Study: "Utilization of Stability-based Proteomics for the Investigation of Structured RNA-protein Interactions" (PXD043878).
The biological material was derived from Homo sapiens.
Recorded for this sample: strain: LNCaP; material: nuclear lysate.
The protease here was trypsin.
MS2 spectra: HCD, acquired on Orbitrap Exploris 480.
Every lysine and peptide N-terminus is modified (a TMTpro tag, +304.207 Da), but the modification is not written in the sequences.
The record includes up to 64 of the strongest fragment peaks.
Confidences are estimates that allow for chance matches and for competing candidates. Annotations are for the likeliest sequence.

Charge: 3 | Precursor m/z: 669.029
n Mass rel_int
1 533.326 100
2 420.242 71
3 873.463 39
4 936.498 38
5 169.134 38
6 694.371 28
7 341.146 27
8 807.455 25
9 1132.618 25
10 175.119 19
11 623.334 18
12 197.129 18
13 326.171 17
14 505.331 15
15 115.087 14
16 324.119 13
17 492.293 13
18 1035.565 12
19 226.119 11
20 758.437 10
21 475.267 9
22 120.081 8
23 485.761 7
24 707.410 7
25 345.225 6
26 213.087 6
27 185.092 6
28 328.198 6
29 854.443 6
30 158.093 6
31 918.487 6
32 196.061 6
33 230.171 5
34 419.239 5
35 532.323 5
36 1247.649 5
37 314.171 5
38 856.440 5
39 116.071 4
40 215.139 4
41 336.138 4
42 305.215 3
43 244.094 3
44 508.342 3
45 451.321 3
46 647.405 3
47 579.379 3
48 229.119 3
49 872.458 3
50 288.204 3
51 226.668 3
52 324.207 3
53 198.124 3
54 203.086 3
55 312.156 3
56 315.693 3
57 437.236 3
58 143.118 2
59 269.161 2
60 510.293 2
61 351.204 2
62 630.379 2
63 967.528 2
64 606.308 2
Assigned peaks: {"175.12": "y1 +R", "288.20": "y2 +L", "345.23": "y3 +G", "492.29": "y4 +F", "623.33": "y5 +M", "694.37": "y6 +A", "807.46": "y7 +L", "936.50": "y8 +E", "1035.57": "y9 +V", "1132.62": "y10 +P", "1247.65": "y11 +D", "420.24": "b1 +D", "533.33": "b2 +L", "630.38": "b3 +P", "758.44": "b4 +Q", "873.46": "b5 +D", "158.09": "y1-NH3", "328.20": "y3-NH3", "475.27": "y4-NH3", "606.31": "y5-NH3", "918.49": "y8-H2O", "856.44": "b5-NH3", "505.33": "a2", "169.13": "internal PV-CO", "185.09": "internal DP-CO", "197.13": "internal PV", "198.12": "internal PQ-CO", "203.09": "internal AM", "213.09": "internal DP", "226.12": "internal PQ", "229.12": "internal VE", "244.09": "internal QD", "312.16": "internal DPV", "314.17": "internal ELA", "326.17": "internal PVE", "336.14": "internal MFG", "341.15": "internal PQD", "510.29": "internal PVELA", "120.08": "imm(F)", "305.22": "cleaved tag"}
Sequences that fit:
  DLPQDPVELAMFGLR	0.99
Modifications: only the fixed ones
Explained intensity: 85%
Backbone bonds with an ion: 14 of 14
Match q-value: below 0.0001
Source protein: Evolutionarily conserved signaling intermediate in Toll pathway, mitochondrial (ECSIT, Q9BQ95)
Position in protein: 218-232
Observed mass: 2004.065 Da
Order not shown by the fragments: none